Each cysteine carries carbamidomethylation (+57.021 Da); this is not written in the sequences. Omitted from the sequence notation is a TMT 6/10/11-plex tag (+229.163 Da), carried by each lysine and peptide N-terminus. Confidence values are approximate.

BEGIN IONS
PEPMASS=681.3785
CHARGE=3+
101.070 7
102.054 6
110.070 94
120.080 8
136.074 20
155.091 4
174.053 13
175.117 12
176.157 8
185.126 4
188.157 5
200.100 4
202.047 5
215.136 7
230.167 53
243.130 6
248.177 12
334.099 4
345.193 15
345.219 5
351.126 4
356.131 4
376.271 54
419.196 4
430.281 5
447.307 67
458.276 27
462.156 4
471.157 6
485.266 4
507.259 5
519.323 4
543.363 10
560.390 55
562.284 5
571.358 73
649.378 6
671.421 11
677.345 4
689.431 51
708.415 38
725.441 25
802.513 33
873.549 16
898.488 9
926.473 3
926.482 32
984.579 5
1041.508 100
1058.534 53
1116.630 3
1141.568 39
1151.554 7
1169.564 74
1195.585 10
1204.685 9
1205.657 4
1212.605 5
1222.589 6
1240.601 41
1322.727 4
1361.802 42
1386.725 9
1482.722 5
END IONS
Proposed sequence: DLLHW[Dioxidation]DQALELAK
Match confidence: 90%
Chemical formula: C87[13C]8H150N20[15N]2O27
Theoretical neutral mass: 2041.1250 Da
Taxon: Nematostella vectensis
Neutral mass: 2041.114 Da
Ion assignments: 101.07 = Imm-Q; 102.05 = Imm-E; 110.07 = Imm-H; 185.13 = internal AL; 200.10 = internal QA; 215.14 = internal LE-CO; 230.17 = whole tag; 243.13 = internal LE; 334.10 = internal W[Dioxidation]D; 345.19 = b(1); 345.22 = y(4)++; 356.13 = internal HW[Dioxidation]; 376.27 = y(1); 430.28 = a(2); 447.31 = y(2); 458.28 = b(2); 462.16 = internal W[Dioxidation]DQ; 471.16 = internal HW[Dioxidation]D; 543.36 = a(3); 560.39 = y(3); 571.36 = b(3); 671.42 = y(4)-H2O; 677.35 = b(9)++; 689.43 = y(4); 708.42 = b(4); 802.51 = y(5); 873.55 = y(6); 898.49 = a(5); 926.48 = b(5); 984.58 = y(7)-NH3; 1041.51 = b(6); 1116.63 = y(8); 1141.57 = a(7); 1151.55 = b(7)-H2O; 1169.56 = b(7); 1212.61 = a(8); 1222.59 = b(8)-H2O; 1240.60 = b(8); 1482.72 = b(10)

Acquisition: Material from Nematostella vectensis was analysed. Conditions of this sample: material: decellularized mesoglea (extracellular matrix). The protein sample was treated with trypsin for digestion. Instrument used: Q Exactive.